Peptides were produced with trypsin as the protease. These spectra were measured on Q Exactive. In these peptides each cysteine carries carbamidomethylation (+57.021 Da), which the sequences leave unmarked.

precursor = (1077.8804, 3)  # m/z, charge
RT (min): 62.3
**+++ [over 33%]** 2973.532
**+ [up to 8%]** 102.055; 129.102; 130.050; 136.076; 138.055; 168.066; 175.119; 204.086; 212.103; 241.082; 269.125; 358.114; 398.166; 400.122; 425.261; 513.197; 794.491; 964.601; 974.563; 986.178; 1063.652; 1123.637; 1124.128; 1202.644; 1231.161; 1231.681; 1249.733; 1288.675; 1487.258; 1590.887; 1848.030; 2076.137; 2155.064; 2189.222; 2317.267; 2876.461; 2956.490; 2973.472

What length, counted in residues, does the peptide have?
Peptide length = 32 residues.

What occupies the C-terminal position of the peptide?
That is arginine (R).

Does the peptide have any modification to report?
Yes. What should be reported: acetylation on the N-terminus.

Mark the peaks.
{"175.119": "y1", "425.261": "y3", "794.491": "y6", "964.601": "y8", "1063.652": "y9", "1249.733": "y11", "1590.887": "y14", "1848.030": "y17", "2076.137": "y19", "2189.222": "y20", "1123.637": "y21(2+)", "2317.267": "y22", "1202.644": "y23(2+)", "1231.161": "y24(2+)", "1288.675": "y25(2+)", "2876.461": "y29", "2973.532": "y30", "1487.258": "y30(2+)", "130.050": "b1", "2956.490": "y30-17", "241.082": "b2-18", "102.055": "a1", "212.103": "int. PGG", "269.125": "int. PGGG", "398.166": "int. PGGGE"}

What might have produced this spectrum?
* [+42.0106]-SEPGGGEDGSAGLEVSAVQNVADVAVLQKHLR (almost certain, 99%)

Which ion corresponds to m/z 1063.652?
The peak at m/z 1063.652 comes from y9, that is, the last 9 residues (VAVLQKHLR), charge 1+.

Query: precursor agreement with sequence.
The theoretical value, m/z 1077.8795, yields a relative error of +0.8 ppm.

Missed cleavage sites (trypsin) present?
The count is 1, after K29.